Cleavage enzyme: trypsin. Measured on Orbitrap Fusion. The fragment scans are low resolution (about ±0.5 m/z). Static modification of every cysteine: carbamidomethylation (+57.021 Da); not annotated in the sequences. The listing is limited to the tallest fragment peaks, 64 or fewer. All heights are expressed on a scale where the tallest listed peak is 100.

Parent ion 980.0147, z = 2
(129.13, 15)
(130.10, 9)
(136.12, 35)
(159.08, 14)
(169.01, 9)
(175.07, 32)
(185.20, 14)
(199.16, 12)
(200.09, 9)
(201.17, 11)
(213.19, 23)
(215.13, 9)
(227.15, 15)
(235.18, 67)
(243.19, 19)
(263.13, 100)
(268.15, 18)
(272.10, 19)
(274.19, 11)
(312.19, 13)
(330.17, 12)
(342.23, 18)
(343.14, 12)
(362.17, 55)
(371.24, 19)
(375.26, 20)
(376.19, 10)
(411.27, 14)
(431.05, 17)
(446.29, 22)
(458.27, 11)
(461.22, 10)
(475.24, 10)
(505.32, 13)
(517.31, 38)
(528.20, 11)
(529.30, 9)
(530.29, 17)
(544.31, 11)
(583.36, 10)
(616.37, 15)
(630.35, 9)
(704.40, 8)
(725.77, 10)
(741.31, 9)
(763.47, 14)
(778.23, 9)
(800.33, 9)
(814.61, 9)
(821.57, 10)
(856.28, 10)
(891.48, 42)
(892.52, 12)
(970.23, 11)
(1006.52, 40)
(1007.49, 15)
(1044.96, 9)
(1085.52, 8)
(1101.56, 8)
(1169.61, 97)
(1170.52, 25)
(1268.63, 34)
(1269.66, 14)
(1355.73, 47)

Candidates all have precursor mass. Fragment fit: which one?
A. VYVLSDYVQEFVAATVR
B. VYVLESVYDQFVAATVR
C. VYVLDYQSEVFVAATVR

B = VYVLESVYDQFVAATVR. Looking at matched b and y ions, we get 11 for A, 15 for B and 10 for C.

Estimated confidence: 0.99
Fragment annotation: imm. Y 136.12; y1 175.07; a2 235.18; b2 263.13; y2 274.19; b3 362.17; y3 375.26; y4 446.29; b4 475.24; y5 517.31; y6 616.37; y7 763.47; y8 891.48; y8+i 892.52; y9 1006.52; y9+i 1007.49; y10 1169.61; y10+i 1170.52; y11 1268.63; y11+i 1269.66; y12 1355.73